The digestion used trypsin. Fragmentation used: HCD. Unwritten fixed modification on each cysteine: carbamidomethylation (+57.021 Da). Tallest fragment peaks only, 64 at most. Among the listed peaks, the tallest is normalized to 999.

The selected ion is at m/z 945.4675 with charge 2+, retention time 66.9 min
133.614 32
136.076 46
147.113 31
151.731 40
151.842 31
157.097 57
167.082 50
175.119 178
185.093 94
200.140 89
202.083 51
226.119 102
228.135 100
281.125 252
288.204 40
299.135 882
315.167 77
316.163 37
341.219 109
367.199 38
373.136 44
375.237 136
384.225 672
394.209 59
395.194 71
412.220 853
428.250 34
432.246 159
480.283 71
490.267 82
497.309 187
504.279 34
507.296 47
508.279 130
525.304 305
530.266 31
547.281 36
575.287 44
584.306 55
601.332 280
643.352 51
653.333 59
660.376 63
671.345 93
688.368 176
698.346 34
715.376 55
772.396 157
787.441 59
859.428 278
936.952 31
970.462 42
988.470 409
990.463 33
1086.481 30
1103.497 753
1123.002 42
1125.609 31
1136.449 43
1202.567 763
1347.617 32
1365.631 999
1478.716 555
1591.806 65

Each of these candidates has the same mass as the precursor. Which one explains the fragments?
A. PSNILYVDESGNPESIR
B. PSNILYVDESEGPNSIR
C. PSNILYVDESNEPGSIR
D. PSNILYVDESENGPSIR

Answer: A

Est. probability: 99%
Explained peaks: immonium Y 136.08 | a2+ 157.10 | b2-H2O+ 167.08 | y1+ 175.12 | b2+ 185.09 | internal NI-CO 200.14 | internal SN 202.08 | internal NI 228.14 | b3-H2O+ 281.13 | y2+ 288.20 | b3+ 299.14 | internal SNI 315.17 | internal NIL 341.22 | y3+ 375.24 | a4+ 384.23 | b4-H2O+ 394.21 | b4-NH3+ 395.19 | b4+ 412.22 | internal SNIL 428.25 | a5+ 497.31 | y4+ 504.28 | b5-H2O+ 507.30 | b5-NH3+ 508.28 | b5+ 525.30 | y5-NH3+ 584.31 | y5+ 601.33 | a6+ 660.38 | b6-NH3+ 671.35 | b6+ 688.37 | y6-NH3+ 698.35 | y6+ 715.38 | y7+ 772.40 | b7+ 787.44 | y8+ 859.43 | precursor-NH3++ 936.95 | y9-H2O+ 970.46 | y9+ 988.47 | y10-NH3+ 1086.48 | y10+ 1103.50 | y11+ 1202.57 | y12-H2O+ 1347.62 | y12+ 1365.63 | y13+ 1478.72 | y14+ 1591.81